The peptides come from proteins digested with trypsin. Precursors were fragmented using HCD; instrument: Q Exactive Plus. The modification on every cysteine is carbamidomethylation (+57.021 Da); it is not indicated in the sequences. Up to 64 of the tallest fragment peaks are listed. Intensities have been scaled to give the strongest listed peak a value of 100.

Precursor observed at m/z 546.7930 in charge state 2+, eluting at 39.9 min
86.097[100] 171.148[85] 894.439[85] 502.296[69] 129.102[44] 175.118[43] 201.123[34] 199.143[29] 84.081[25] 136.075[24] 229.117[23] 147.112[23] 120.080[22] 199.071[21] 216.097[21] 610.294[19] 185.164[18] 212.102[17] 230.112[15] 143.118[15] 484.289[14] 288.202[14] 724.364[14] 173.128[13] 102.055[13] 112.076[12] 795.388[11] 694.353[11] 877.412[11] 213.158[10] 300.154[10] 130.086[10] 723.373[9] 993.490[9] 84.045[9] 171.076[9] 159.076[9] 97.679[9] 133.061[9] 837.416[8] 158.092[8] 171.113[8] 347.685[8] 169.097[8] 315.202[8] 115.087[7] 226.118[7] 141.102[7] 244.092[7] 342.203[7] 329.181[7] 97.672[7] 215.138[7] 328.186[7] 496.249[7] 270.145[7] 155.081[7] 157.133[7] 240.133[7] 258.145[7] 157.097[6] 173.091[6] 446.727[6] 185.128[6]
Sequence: VVGNLNTGYR
Reliability: 99%
Modified residues: none; Formula: C47H77N15O15; Matched intensity: 39%; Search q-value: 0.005; Measured neutral mass: 1091.571 Da; Stretches of unproven order: T7-Y9
Assignments: 175.118 is y1 | 496.249 is y4 | 610.294 is y5 | 723.373 is y6 | 837.416 is y7 | 894.439 is y8 | 199.143 is b2 | 158.092 is y1-NH3 | 877.412 is y8-NH3 | 171.148 is a2 | 329.181 is internal LNT | 86.097 is imm. L/I | 136.075 is imm. Y